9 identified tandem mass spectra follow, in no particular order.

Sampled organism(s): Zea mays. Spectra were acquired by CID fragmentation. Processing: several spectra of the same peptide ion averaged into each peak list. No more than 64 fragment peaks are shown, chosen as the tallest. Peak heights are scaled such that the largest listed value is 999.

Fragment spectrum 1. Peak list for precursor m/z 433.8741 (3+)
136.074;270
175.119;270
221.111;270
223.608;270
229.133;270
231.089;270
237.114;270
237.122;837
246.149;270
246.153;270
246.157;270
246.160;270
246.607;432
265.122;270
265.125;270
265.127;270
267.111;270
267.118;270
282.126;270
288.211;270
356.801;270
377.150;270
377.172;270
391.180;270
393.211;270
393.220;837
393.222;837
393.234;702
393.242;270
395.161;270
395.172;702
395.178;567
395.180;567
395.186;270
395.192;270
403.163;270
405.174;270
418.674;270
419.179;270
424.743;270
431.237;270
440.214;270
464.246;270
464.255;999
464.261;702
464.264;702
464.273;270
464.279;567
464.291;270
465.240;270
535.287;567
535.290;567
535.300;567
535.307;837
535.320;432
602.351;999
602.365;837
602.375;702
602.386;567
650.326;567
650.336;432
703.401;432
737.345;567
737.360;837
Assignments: {"y3": 393.222, "y7": 737.360, "b3": 395.172, "y4": 464.261, "y5": 535.300, "y6": 650.326, "b4 2+": 246.607, "y1": 175.119, "y2-NH3": 229.133, "y2": 246.157, "b2": 267.111, "b5 2+": 282.126, "b3-H2O": 377.150, "int(DAAF)": 405.174, "b8 2+": 418.674, "b8 2+ M+1": 419.179}
Top hit: EHQPASDAAFAR, probability 99%
Modifications: none | Bond coverage: 10 of 11

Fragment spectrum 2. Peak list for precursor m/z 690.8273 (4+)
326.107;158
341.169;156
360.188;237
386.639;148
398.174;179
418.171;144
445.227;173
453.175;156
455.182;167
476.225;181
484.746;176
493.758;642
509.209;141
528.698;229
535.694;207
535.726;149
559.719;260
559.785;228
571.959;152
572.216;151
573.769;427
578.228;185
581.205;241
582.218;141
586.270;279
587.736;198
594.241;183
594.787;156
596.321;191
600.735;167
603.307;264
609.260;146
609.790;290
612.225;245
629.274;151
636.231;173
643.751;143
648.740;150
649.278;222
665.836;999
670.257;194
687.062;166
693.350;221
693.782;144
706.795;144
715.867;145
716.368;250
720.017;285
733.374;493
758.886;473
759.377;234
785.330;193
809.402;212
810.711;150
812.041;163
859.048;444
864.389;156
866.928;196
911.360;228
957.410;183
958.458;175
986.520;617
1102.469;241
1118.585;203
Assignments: {"y12 2+": 665.836, "y9 2+": 493.758, "y9": 986.520, "y6": 733.374, "y14 2+": 758.886, "y10 2+": 573.769, "y6-NH3": 716.368, "y14 2+ M+1": 759.377, "y15 2+": 809.402, "y5": 596.321, "y18-NH3 2+": 958.458, "y8 2+": 445.227, "int(HNSN)": 453.175, "b10 2+": 572.216, "y22 3+": 810.711, "b13-H2O 2+": 706.795}
Top hit: GLC(+57.02)C(+57.02)LSHNSNTSVLAC(+57.02)PGVHQGHVR, probability 90%
Modifications: carbamidomethylation on C3, carbamidomethylation on C4 and carbamidomethylation on C16 | Bond coverage: 9 of 24

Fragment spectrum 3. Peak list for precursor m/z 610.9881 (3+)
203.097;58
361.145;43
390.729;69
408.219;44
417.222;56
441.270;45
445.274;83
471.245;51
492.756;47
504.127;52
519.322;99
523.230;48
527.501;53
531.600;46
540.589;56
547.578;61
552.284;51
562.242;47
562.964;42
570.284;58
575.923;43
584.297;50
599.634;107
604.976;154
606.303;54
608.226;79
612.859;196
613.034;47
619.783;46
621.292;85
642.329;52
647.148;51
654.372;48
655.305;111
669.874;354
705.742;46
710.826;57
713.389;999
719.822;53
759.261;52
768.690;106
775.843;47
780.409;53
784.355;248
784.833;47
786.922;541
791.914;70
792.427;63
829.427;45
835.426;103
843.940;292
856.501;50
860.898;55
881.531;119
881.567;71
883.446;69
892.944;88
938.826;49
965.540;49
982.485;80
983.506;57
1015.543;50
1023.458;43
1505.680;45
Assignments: {"y12 2+": 713.389, "y13 2+": 786.922, "y11 2+": 669.874, "y14 2+": 843.940, "precursor-H2O 3+": 604.976, "y8": 881.531, "y14-NH3 2+": 835.426, "y9 2+": 519.322, "b6": 608.226, "y8 2+": 441.270, "y14 3+": 562.964}
Top hit: GSNFSDWRPQLVPSLK, probability 90%
Modifications: none | Bond coverage: 7 of 15

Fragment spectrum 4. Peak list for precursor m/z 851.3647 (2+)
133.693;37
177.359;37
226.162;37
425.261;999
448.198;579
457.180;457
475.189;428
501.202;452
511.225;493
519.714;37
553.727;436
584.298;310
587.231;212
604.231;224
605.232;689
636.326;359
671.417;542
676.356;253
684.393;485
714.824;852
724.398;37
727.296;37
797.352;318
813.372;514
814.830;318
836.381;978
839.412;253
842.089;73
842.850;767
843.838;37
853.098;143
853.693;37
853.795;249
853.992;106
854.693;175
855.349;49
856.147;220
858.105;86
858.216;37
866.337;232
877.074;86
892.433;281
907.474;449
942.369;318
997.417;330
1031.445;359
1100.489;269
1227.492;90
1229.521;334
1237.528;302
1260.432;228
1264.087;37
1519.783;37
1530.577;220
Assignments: {"y3": 425.261, "y6": 836.381, "precursor-NH3 2+": 842.850, "b5-H2O": 457.180, "b5": 475.189, "y5": 676.356, "b8": 866.337, "b11-NH3": 1260.432, "b6": 604.231, "y9": 1227.492}
Top hit: GGC(+57.02)TVEDFC(+57.02)NHIHR, probability 90%
Modifications: carbamidomethylation on C3 and carbamidomethylation on C9 | Bond coverage: 5 of 13

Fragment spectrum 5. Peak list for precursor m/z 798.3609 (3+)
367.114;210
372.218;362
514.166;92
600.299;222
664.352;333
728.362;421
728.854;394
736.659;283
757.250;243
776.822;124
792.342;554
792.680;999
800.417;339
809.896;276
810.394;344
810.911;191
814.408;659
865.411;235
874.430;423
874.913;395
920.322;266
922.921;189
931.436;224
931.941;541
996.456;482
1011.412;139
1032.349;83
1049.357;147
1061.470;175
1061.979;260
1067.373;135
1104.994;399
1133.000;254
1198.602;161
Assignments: {"precursor-NH3 3+": 792.680, "y6": 814.408, "precursor-H2O 3+": 792.342, "y11 2+": 728.362, "y11 2+ M+1": 728.854, "y3": 372.218, "y12 2+ M+1": 810.394, "y12 2+": 809.896, "b8-H2O": 920.322, "b7-H2O": 757.250, "y13-NH3 2+": 865.411, "y14 2+": 931.436, "y14-NH3 2+": 922.921, "y9": 1198.602, "b9-H2O": 1049.357, "b16 2+": 1011.412, "b9": 1067.373, "b5-H2O": 514.166}
Top hit: EGSEEDQYEKPTWWQQPQK, probability 90%
Modifications: none | Bond coverage: 7 of 18

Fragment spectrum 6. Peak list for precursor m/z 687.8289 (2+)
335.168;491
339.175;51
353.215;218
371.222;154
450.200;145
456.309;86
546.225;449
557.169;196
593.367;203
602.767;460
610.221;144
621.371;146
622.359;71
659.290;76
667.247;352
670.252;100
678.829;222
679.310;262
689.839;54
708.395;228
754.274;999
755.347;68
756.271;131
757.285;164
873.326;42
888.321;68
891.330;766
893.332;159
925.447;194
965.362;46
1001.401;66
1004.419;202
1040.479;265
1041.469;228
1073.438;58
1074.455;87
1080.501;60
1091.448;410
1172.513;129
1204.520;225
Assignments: {"y7": 754.274, "y8": 891.330, "y3": 335.168, "y11 2+": 602.767, "y10 2+": 546.225, "y10": 1091.448, "y6": 667.247, "b10": 1040.479, "precursor-NH3 2+": 679.310, "b7": 708.395, "b10 M+1": 1041.469, "y11": 1204.520, "precursor-H2O 2+": 678.829, "b4-H2O": 353.215, "a6": 593.367, "y9": 1004.419, "b9": 925.447, "b4": 371.222, "b6": 621.371, "y4": 450.200, "y5": 610.221, "y10-H2O": 1073.438, "y8-H2O": 873.326}
Top hit: GILSLHSGC(+57.02)N(+0.98)MGK, probability 99%
Modifications: carbamidomethylation on C9 and deamidation on N10 | Bond coverage: 9 of 12

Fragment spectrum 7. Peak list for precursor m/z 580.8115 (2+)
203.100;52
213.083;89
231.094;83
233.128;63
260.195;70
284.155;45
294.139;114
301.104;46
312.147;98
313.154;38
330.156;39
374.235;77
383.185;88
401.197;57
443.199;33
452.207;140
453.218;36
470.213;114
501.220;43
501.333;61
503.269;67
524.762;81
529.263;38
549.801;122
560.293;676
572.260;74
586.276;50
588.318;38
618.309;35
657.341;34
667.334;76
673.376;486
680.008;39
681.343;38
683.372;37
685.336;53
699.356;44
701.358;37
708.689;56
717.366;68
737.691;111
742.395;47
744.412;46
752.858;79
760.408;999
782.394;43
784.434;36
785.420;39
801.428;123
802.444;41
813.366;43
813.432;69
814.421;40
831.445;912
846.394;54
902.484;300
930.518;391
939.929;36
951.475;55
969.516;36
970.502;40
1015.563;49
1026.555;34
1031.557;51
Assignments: {"y7": 760.408, "y8": 831.445, "y5": 560.293, "y6": 673.376, "y9": 930.518, "b5-H2O": 470.213, "b3-H2O": 312.147, "b2-H2O": 213.083, "b4-H2O": 383.185, "b2": 231.094, "y3": 374.235, "y2": 260.195, "y8-H2O": 813.432, "y4": 503.269, "b4": 401.197, "a2": 203.100, "y10": 1031.557, "y7-H2O": 742.395, "int(GEN)": 301.104, "y8-NH3": 814.421, "b3": 330.156, "b3-H2O M+1": 313.154}
Top hit: ETVASLGENIK, probability 99%
Modifications: none | Bond coverage: 9 of 10

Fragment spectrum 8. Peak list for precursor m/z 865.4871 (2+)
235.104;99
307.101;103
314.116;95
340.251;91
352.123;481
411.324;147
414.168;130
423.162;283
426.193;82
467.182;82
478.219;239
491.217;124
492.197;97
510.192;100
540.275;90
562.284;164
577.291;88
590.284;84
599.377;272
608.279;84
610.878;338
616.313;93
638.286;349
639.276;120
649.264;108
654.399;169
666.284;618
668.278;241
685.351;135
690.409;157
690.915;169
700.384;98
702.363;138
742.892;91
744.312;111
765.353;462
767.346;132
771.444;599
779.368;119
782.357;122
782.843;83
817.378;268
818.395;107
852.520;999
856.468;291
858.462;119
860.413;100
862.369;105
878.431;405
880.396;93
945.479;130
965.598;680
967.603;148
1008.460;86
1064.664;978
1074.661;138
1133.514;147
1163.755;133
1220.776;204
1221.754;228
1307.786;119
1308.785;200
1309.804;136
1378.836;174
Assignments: {"y7": 852.520, "y9": 1064.664, "y8": 965.598, "b7": 666.284, "y14 2+": 771.444, "b3": 352.123, "b8": 765.353, "b9": 878.431, "a7": 638.286, "y11 2+": 610.878, "precursor-H2O 2+": 856.468, "b4": 423.162, "y5": 599.377, "y11": 1220.776, "y13": 1378.836, "y12 2+": 654.399, "y10": 1163.755, "y12": 1307.786, "b9-H2O": 860.413, "b5": 510.192, "int(YA)": 235.104}
Top hit: GMYASGVVIPRPEILK, probability 99%
Modifications: none | Bond coverage: 9 of 15

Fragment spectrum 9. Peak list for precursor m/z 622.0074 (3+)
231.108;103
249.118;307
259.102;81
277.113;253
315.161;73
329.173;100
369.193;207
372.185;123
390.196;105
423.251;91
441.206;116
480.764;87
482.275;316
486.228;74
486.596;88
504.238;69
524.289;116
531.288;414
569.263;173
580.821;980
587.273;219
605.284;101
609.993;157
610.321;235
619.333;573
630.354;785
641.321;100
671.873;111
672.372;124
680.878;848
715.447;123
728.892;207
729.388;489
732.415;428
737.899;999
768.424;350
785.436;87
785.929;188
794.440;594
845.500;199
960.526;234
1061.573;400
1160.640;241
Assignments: {"y13 2+": 737.899, "y10 2+": 580.821, "y12 2+": 680.878, "y11 2+": 630.354, "y14 2+": 794.440, "y5": 619.333, "y13-NH3 2+": 729.388, "y6": 732.415, "y9 2+": 531.288, "y9": 1061.573, "y4": 482.275, "a2": 249.118, "b2": 277.113, "y10": 1160.640, "y8": 960.526, "b5-H2O": 587.273, "y13-H2O 2+": 728.892, "y3": 369.193, "y7": 845.500, "y14-NH3 2+": 785.929, "y12-NH3 2+": 672.372, "b3-H2O": 372.185, "y12-H2O 2+": 671.873, "b3": 390.196, "b5": 605.284, "int(LNT)": 329.173, "y7 2+": 423.251, "y8 2+": 480.764, "b2-H2O": 259.102, "b4-H2O": 486.228, "int(NTV)": 315.161, "b4": 504.238}
Top hit: EFLNTVVTDILHLHGR, probability 99%
Modifications: none | Bond coverage: 12 of 15